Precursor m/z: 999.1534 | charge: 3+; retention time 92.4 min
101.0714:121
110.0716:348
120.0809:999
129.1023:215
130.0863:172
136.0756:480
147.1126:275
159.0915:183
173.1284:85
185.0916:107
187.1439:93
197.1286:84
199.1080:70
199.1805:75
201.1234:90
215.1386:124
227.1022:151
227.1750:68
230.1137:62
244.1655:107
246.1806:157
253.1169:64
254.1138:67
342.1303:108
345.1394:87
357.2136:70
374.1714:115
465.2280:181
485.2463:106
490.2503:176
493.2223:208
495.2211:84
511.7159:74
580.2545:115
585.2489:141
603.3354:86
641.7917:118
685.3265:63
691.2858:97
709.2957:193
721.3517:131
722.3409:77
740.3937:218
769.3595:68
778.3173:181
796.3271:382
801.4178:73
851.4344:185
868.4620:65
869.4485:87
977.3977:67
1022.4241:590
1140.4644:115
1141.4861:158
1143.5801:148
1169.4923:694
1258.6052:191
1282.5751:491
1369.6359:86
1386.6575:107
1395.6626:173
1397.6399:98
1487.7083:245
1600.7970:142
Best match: (pyro)-QLMHSESPEFIILTQDFQQHLDEVK
ID confidence: confident, 99%
Mods: cyclisation to pyroglutamate on the N-terminus
Precursor error: -1.7 ppm
Intensity explained: 78%
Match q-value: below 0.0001
Precursor neutral mass: 2994.438 Da
Stretches of unproven order: Q1-H4, P8-E9, F17-Q19, D22-E23
Interpreted peaks:
* 101.0714 = Imm-Q
* 110.0716 = Imm-H
* 120.0809 = Imm-F
* 129.1023 = y1-H2O
* 130.0863 = y1-NH3
* 147.1126 = y1
* 185.0916 = SP internal
* 187.1439 = LT-CO internal
* 197.1286 = a2
* 199.1080 = PE-CO internal
* 199.1805 = II-CO internal
* 215.1386 = LT internal
* 227.1022 = PE internal
* 227.1750 = II internal
* 230.1137 = TQ internal
* 246.1806 = y2
* 345.1394 = TQD internal
* 357.2136 = y3-H2O
* 374.1714 = PEF internal
* 465.2280 = a4
* 490.2503 = y4
* 493.2223 = b4
* 495.2211 = HLDE internal
* 511.7159 = b9^2+
* 580.2545 = b5
* 585.2489 = b10^2+
* 603.3354 = y5
* 641.7917 = b11^2+
* 685.3265 = y11-NH3^2+
* 691.2858 = b6-H2O
* 709.2957 = b6
* 740.3937 = y6
* 778.3173 = b7-H2O
* 796.3271 = b7
* 1022.4241 = b9
* 1143.5801 = y9
* 1169.4923 = b10
* 1258.6052 = y10
* 1282.5751 = b11
* 1369.6359 = y11-NH3
* 1386.6575 = y11
* 1395.6626 = b12
* 1487.7083 = y12
* 1600.7970 = y13

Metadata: Source species: Drosophila melanogaster. Peptides were generated by digestion with trypsin. Fragmentation was carried out by HCD, with Q Exactive as the instrument.